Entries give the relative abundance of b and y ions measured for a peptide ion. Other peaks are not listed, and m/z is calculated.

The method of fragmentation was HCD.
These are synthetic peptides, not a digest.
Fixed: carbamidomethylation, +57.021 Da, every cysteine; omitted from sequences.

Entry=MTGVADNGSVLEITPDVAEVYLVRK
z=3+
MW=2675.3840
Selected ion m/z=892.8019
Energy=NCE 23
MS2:
1631.900(36) y14 | 1502.858(54) y13 |
1389.774(161) y12 | 1388.673(54) b14 |
1288.726(357) y11 | 1287.625(71) b13 |
1273.179(107) y24²⁺ | 1222.655(321) y23²⁺ |
1194.145(54) y22²⁺ | 1174.541(89) b12 |
1144.610(999) y21²⁺ | 1109.092(500) y20²⁺ |
1051.578(232) y19²⁺ | 1045.498(54) b11 |
994.557(303) y18²⁺ | 977.578(89) y8 |
966.046(143) y17²⁺ | 932.414(71) b10 |
922.530(196) y16²⁺ | 906.541(54) y7 |
872.996(392) y15²⁺ | 833.346(36) b9 |
816.454(196) y14²⁺ | 751.932(71) y13²⁺ |
746.314(36) b8 | 695.390(214) y12²⁺ |
689.292(54) b7 | 678.430(89) y5 |
644.867(321) y11²⁺ | 575.249(71) b6 |
460.222(71) b5 | 389.185(232) b4 |
303.214(54) y2 | 290.117(161) b3 |
233.095(178) b2 | 147.113(36) y1

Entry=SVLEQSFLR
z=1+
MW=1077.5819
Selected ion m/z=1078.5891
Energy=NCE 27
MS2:
904.477(100) b8 | 791.393(60) b7 |
650.362(999) y5 | 644.325(150) b6 |
557.293(70) b5 | 522.303(80) y4 |
435.271(100) y3 | 429.234(130) b4 |
300.192(90) b3 | 288.203(60) y2 |
187.108(30) b2 | 175.119(569) y1

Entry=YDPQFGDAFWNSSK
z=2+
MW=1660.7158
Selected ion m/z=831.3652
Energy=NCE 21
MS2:
1383.633(20) y12 | 1158.521(60) y10 |
1011.453(80) y9 | 954.432(10) y8 |
839.405(20) y7 | 768.367(20) y6 |
749.833(30) y13²⁺ | 692.320(999) y12²⁺ |
651.277(50) b5 | 621.299(20) y5 |
504.209(30) b4 | 435.220(20) y4 |
279.098(20) b2

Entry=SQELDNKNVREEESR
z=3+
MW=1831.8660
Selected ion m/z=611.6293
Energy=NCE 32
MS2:
873.424(10) y14²⁺ | 809.395(999) y13²⁺ |
786.368(30) b13²⁺ | 744.874(480) y12²⁺ |
688.332(380) y11²⁺ | 649.279(10) y5 |
630.818(380) y10²⁺ | 573.797(40) y9²⁺ |
520.236(10) y4 | 509.749(50) y8²⁺ |
391.194(30) y3 | 345.140(120) b3 |
262.151(150) y2 | 216.098(300) b2 |
175.119(40) y1

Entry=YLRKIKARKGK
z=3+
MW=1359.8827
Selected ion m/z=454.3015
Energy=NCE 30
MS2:
687.462(699) y6 | 674.435(390) b5 |
607.896(549) b10²⁺ | 599.417(829) y10²⁺ |
579.385(509) b9²⁺ | 561.351(529) b4 |
559.367(999) y5 | 542.875(250) y9²⁺ |
515.338(270) b8²⁺ | 464.824(130) y8²⁺ |
437.287(360) b7²⁺ | 401.769(809) b6²⁺ |
400.777(210) y7²⁺ | 344.235(360) y6²⁺ |
337.721(470) b5²⁺ | 280.187(100) y5²⁺ |
204.134(180) y2 | 147.113(569) y1

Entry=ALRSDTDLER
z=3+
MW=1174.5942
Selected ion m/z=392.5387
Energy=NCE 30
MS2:
759.363(410) b7 | 644.336(110) b6 |
633.320(110) y5 | 552.786(390) y9²⁺ |
543.289(519) b5 | 532.273(639) y4 |
496.244(390) y8²⁺ | 417.246(999) y3 |
341.230(90) b3 | 322.672(50) b6²⁺ |
304.162(709) y2 | 272.148(40) b5²⁺ |
209.126(40) y3²⁺ | 185.128(60) b2 |
175.119(490) y1

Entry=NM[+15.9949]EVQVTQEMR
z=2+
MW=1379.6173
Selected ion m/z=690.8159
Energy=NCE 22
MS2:
1206.513(30) b10 | 1119.546(500) y9 |
1075.472(50) b9 | 990.504(380) y8 |
946.430(20) b8 | 891.435(999) y7 |
818.371(60) b7 | 763.377(420) y6 |
717.324(290) b6 | 664.308(669) y5 |
633.794(100) y10²⁺ | 618.255(180) b5 |
563.261(170) y4 | 490.197(519) b4 |
435.202(140) y3 | 391.128(460) b3 |
306.159(130) y2 | 262.086(549) b2 |
175.119(120) y1

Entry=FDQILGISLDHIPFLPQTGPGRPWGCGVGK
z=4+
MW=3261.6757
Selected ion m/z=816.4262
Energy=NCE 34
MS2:
1910.969(70) y18 | 1813.917(10) y17 |
1666.848(20) y16 | 1553.764(300) y15 |
1328.653(140) y13 | 1323.684(40) y25²⁺ |
1239.637(70) b11 | 1238.631(40) y23²⁺ |
1227.605(170) y12 | 1170.584(120) y11 |
1138.573(40) y21²⁺ | 1095.583(30) b20²⁺ |
1081.060(50) y20²⁺ | 1012.530(100) y19²⁺ |
958.181(30) y27³⁺ | 955.988(909) y18²⁺ |
920.487(180) y26³⁺ | 915.150(20) b25³⁺ |
907.462(40) y17²⁺ | 882.792(190) y25³⁺ |
863.785(20) y24³⁺ | 860.408(110) y8 |
833.928(160) y16²⁺ | 826.090(40) y23³⁺ |
787.435(20) b7 | 777.386(989) y15²⁺ |
728.859(60) y14²⁺ | 674.351(30) b6 |
664.830(150) y13²⁺ | 637.661(10) y18³⁺ |
617.329(50) b5 | 614.306(80) y12²⁺ |
605.310(50) y17³⁺ | 585.795(60) y11²⁺ |
577.276(120) y6 | 520.255(40) y5 |
518.593(40) y15³⁺ | 504.245(280) b4 |
391.161(999) b3 | 360.224(100) y4 |
303.203(50) y3 | 263.103(370) b2 |
204.134(350) y2 | 147.113(100) y1

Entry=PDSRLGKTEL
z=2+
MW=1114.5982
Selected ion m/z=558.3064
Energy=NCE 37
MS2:
984.511(70) b9 | 855.468(110) b8 |
754.421(999) b7 | 626.326(759) b6 |
569.304(310) b5 | 492.759(330) b9²⁺ |
456.220(190) b4 | 428.238(390) b8²⁺ |
362.192(80) y3 | 261.145(60) y2 |
213.087(120) b2 | 132.102(190) y1

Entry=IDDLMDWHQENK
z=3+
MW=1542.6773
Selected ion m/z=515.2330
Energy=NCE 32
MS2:
1087.463(638) y8 | 956.422(999) y7 |
841.395(710) y6 | 655.316(831) y5 |
600.777(481) y9²⁺ | 544.235(698) y8²⁺ |
518.257(421) y4 | 478.715(289) y7²⁺ |
421.201(205) y6²⁺ | 390.198(60) y3 |
344.145(951) b3 | 328.162(60) y5²⁺ |
261.156(470) y2 | 229.118(650) b2 |
147.113(385) y1

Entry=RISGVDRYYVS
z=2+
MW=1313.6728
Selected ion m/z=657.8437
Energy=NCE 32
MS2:
1158.579(320) y10 | 1045.495(589) y9 |
958.463(110) y8 | 687.346(829) y5 |
628.341(949) b6 | 605.322(999) b10²⁺ |
555.788(919) b9²⁺ | 513.314(150) b5 |
474.257(190) b8²⁺ | 392.725(440) b7²⁺ |
205.118(290) y2 | 106.050(110) y1

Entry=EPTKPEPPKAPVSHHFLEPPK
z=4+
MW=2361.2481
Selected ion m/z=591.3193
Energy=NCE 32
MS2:
1091.563(32) y9 | 1004.531(21) y8 |
954.012(32) y17²⁺ | 876.446(21) b8 |
867.472(85) y7 | 840.965(96) y15²⁺ |
792.438(128) y14²⁺ | 779.393(32) b7 |
743.912(53) y13²⁺ | 739.388(266) b20³⁺ |
730.413(276) y6 | 712.725(21) y19³⁺ |
682.341(42) b6 | 679.864(202) y12²⁺ |
679.042(21) y18³⁺ | 674.686(32) b18³⁺ |
644.346(404) y11²⁺ | 636.353(255) b12²⁺ |
631.672(21) b17³⁺ | 595.819(21) y10²⁺ |
593.977(21) b16³⁺ | 586.819(967) b11²⁺ |
560.979(542) y15³⁺ | 546.285(64) y9²⁺ |
544.955(32) b15³⁺ | 528.628(74) y14³⁺ |
502.769(42) y8²⁺ | 470.261(42) y4 |
456.245(21) b4 | 434.240(425) y7²⁺ |
429.900(85) y11³⁺ | 390.200(21) b7²⁺ |
341.218(999) y3 | 244.166(266) y2 |
227.103(149) b2 | 171.113(32) y3²⁺ |
147.113(138) y1

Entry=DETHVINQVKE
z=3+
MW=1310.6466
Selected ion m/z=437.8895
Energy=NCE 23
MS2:
1036.506(20) b9 | 937.437(20) b8 |
829.478(70) y7 | 809.379(30) b7 |
730.409(70) y6 | 695.336(130) b6 |
617.325(330) y5 | 598.817(180) y10²⁺ |
582.252(310) b5 | 534.296(999) y9²⁺ |
503.282(150) y4 | 483.772(70) y8²⁺ |
483.183(140) b4 | 405.193(80) b7²⁺ |
375.224(230) y3 | 365.708(20) y6²⁺ |
348.172(30) b6²⁺ | 309.166(40) y5²⁺ |
291.630(20) b5²⁺ | 276.155(220) y2 |
252.145(40) y4²⁺ | 245.077(280) b2 |
148.060(360) y1